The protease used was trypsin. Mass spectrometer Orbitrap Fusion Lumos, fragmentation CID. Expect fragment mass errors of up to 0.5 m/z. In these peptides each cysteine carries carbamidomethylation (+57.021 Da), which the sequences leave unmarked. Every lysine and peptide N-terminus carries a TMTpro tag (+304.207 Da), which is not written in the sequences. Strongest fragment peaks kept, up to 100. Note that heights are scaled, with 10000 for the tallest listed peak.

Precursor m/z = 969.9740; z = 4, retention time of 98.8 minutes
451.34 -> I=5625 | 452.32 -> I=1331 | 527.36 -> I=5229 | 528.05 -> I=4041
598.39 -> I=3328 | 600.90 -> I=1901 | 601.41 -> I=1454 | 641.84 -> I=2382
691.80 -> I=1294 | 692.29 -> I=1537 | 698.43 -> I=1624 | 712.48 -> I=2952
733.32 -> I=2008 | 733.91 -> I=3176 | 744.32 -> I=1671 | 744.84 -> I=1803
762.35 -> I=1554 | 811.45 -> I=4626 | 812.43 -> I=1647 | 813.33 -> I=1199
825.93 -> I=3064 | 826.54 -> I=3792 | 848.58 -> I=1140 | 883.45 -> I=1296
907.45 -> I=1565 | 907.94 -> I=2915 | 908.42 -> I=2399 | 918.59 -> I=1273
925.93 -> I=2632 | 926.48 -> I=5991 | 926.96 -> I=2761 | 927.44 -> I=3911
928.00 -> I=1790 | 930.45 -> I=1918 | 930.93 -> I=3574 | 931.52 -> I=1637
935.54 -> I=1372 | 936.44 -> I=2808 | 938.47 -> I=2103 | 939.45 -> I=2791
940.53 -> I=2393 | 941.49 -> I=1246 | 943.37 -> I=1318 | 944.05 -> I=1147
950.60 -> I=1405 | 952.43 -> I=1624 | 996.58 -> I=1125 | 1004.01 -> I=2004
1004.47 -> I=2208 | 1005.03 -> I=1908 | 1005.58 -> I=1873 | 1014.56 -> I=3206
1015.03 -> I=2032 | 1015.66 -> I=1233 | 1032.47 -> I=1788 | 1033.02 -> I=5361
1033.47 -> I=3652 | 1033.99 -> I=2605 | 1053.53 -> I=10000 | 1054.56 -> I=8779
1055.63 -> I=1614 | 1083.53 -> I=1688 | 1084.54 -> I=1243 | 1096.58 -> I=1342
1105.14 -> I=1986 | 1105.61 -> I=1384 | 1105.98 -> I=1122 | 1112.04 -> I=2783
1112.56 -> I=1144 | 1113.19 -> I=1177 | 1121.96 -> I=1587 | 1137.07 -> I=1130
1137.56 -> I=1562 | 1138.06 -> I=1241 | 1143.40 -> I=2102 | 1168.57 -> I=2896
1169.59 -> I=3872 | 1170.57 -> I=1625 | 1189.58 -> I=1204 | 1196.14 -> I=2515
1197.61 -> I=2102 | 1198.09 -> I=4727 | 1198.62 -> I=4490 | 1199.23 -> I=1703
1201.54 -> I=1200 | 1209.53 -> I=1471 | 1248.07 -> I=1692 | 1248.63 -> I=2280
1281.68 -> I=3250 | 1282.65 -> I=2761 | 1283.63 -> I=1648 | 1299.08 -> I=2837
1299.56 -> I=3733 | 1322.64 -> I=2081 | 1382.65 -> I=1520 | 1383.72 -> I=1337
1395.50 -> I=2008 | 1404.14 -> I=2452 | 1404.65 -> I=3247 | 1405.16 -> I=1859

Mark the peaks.
y1 +K 451.34
y2 +F 598.39
y3 +N 712.48
y11++ 825.93
y15++ 1004.01
y16++ +G 1032.47
y20++ 1197.61
y21++ +T 1248.07
b3 +DFM 698.43
b4 +I 811.45
b6 +QG 996.58
b8 +GD 1168.57
b9 +I 1281.68
b10 +T 1382.65
b15++ 907.45
y5-H2O 938.47
y6++ or b7++ 527.36
b5 or y5-NH3 939.45
y6 or b7 1053.53
y1 13C 452.32
b4 13C 812.43
b9 13C 1282.65
b10 13C 1383.72

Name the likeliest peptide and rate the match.
1. DFMIQGGDITTGDGTGGVSIYGETFPDENFK	99%

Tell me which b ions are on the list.
b3, b4, b6, b8, b9, b10 and b15.

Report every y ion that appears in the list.
y1, y2, y3, y11, y15, y16, y20 and y21.

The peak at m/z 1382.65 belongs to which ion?
The signal at m/z 1382.65 corresponds to b10, namely the first 10 residues (DFMIQGGDIT), charge 1+.